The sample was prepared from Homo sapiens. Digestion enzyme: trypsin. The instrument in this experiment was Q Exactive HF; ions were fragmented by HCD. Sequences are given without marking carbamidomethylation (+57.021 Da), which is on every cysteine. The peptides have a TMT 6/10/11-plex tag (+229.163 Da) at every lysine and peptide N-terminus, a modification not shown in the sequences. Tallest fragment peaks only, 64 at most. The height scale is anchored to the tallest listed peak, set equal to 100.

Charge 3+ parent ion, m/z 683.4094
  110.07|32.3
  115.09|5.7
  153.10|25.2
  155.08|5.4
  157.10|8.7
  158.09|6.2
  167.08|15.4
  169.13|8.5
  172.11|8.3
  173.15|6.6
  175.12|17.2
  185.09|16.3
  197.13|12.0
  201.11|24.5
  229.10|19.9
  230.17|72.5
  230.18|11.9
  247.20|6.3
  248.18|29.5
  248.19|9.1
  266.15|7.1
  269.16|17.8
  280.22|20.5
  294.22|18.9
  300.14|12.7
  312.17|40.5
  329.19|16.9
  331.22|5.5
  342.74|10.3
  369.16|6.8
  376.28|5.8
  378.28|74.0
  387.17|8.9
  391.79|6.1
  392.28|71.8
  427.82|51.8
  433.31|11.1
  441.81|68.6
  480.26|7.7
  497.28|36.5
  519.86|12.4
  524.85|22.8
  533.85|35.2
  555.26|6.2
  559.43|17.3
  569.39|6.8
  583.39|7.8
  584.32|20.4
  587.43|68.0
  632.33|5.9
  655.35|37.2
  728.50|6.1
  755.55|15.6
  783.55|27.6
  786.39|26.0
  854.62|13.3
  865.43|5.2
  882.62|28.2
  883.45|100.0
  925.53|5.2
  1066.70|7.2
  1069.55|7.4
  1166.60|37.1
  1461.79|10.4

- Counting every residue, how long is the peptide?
  16 residues long.

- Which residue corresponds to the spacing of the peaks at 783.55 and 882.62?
  Difference 99.07, in line with valine (V) (residue mass 99.07).

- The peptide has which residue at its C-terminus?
  Arginine (R).

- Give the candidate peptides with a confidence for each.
  KPVVPSVPMASPAPGR
Chance of being right: 0.99

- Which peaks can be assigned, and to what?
  155.08 -> int(PG), 157.10 -> int(PS-CO), 158.09 -> y1-NH3, 167.08 -> int(PS-H2O), 169.13 -> int(PV-CO), 175.12 -> y1, 185.09 -> int(PS), 197.13 -> int(PV), 201.11 -> int(PM-CO), 229.10 -> int(PM), 230.17 -> intact tag, 266.15 -> int(PAP), 294.22 -> b1++, 300.14 -> int(PMA), 312.17 -> y3-NH3, 329.19 -> y3, 342.74 -> b2++, 387.17 -> int(PMAS), 392.28 -> b3++, 441.81 -> b4++, 480.26 -> y5-NH3, 497.28 -> y5, 524.85 -> b6-H2O++, 533.85 -> b6++, 555.26 -> int(PMASPA), 559.43 -> a1, 583.39 -> b7++, 584.32 -> y6, 587.43 -> b1, 655.35 -> y7, 755.55 -> a3, 783.55 -> b3, 786.39 -> y8, 854.62 -> a4, 865.43 -> y9-H2O, 882.62 -> b4, 883.45 -> y9, 1066.70 -> b6, 1069.55 -> y11, 1166.60 -> y12, 1461.79 -> y15

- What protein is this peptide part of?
  Death-inducer obliterator 1 (DIDO1, Q9BTC0), residues 640 to 655.